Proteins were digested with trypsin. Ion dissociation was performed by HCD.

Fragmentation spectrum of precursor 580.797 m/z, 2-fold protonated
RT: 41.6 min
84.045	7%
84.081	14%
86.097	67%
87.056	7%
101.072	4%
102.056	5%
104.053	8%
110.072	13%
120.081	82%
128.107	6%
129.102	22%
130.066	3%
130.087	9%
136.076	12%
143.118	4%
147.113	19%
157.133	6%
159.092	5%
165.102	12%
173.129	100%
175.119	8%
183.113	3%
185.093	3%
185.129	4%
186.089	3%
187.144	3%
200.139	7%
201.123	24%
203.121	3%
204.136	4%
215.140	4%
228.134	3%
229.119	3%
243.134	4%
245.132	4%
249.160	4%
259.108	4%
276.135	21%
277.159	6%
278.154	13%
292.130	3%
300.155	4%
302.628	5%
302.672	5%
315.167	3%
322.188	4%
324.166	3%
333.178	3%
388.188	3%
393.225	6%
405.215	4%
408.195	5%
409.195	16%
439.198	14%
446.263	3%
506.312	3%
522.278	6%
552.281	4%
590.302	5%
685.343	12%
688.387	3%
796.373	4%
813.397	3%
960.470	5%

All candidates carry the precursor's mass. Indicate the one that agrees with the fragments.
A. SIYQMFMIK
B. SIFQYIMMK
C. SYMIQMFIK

It's B: SIFQYIMMK.

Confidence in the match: almost certain
Peaks accounted for: 84.045: imm. Q-NH3, 84.081: imm. K-NH3, 86.097: imm. L/I, 101.072: imm. Q, 104.053: imm. M, 120.081: imm. F, 129.102: y1-H2O+, 130.087: y1-NH3+, 136.076: imm. Y, 147.113: y1+, 173.129: a2+, 183.113: b2-H2O+, 201.123: b2+, 245.132: int IM, 276.135: int FQ, 278.154: y2+, 292.130: int QY, 405.215: int QYI, 408.195: int YIM, 409.195: y3+, 439.198: int FQY, 522.278: y4+, 552.281: int IFQY, 685.343: y5+, 796.373: y6-NH3+, 813.397: y6+, 960.470: y7+
Probable co-eluting peptide: AIHALIGTFPSIADLAK, 3+, precursor 580.00. Ions: 185.129: b2+, 322.188: b3+, 393.225: b4+, 446.263: y4+, 506.312: b5+